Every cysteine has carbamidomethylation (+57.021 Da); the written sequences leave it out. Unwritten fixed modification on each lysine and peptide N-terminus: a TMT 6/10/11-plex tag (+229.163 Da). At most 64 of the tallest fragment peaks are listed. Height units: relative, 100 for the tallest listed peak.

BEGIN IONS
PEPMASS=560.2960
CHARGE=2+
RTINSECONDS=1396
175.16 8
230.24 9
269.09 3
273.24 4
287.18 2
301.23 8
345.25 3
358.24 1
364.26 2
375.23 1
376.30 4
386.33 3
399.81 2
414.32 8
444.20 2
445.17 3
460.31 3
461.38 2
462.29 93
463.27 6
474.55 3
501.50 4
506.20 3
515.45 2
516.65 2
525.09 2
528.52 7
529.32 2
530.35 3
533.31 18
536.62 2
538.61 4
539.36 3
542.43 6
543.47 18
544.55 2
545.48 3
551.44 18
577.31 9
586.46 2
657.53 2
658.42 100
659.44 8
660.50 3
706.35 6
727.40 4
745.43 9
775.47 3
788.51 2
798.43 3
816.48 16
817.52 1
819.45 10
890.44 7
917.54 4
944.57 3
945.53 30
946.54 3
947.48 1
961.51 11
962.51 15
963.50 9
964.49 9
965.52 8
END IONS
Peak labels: 175.16 is y1, 375.23 is y3, 462.29 is y4, 577.31 is y5, 706.35 is y6, 819.45 is y7, 301.23 is b1, 414.32 is b2, 543.47 is b3, 658.42 is b4, 745.43 is b5, 816.48 is b6, 945.53 is b7, 287.18 is y2-NH3, 445.17 is y4-NH3, 727.40 is b5-H2O, 798.43 is b6-H2O, 273.24 is a1, 386.33 is a2, 515.45 is a3, 917.54 is a7, 551.44 is prec-H2O++, 463.27 is y4 isotope, 544.55 is b3 isotope, 659.44 is b4 isotope, 817.52 is b6 isotope, 946.54 is b7 isotope
Ranked matches:
* AIEDSAER (99%)
Modifications: only the fixed ones; Chemical formula: C43[13C]4H79N12[15N]O18; Theoretical neutral mass: 1118.5771 Da; From protein: Periplakin (Ppl, Q9R269); Position in protein: 536-543; Precursor neutral mass: 1118.577 Da; Order not fixed by the main ion series: none

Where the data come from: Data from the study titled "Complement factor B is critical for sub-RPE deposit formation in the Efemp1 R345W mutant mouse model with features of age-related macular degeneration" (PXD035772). The sample under study is from Mus musculus. The protease here was trypsin. Note that the data were acquired on Orbitrap Fusion Lumos with CID fragmentation. Low-resolution MS/MS; allow 0.5 m/z on fragment masses.